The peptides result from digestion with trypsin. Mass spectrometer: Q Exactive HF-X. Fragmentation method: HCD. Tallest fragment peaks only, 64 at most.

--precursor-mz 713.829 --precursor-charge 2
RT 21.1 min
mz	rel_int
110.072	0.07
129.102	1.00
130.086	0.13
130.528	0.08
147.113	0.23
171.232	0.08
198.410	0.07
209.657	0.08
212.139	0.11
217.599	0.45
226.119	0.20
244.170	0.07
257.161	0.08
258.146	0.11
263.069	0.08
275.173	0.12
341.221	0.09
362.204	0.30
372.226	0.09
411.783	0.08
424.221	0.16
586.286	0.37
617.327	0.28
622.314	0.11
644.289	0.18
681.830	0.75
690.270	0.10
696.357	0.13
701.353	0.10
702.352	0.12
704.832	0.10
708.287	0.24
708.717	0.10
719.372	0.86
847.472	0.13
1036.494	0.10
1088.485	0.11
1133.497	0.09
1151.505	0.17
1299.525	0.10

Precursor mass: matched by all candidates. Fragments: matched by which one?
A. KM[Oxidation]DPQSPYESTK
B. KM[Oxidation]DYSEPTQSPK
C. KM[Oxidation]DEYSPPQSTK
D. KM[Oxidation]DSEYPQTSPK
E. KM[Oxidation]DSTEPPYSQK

The answer is E. Count the b and y ions that match: 3 for A, 4 for B, 3 for C, 4 for D and 7 for E.

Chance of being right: 99%
Annotated peaks:
129.102: y(1)-H2O
130.086: y(1)-NH3
147.113: y(1)
212.139: b(2)-CH4SO
257.161: y(2)-H2O
258.146: y(2)-NH3
275.173: y(2)
362.204: y(3)
622.314: y(5)
644.289: b(6)-CH4SO
681.830: prec-CH4SO++
690.270: b(6)-H2O
702.352: y(6)-NH3
708.287: b(6)
719.372: y(6)
1036.494: y(9)
1088.485: b(10)-CH4SO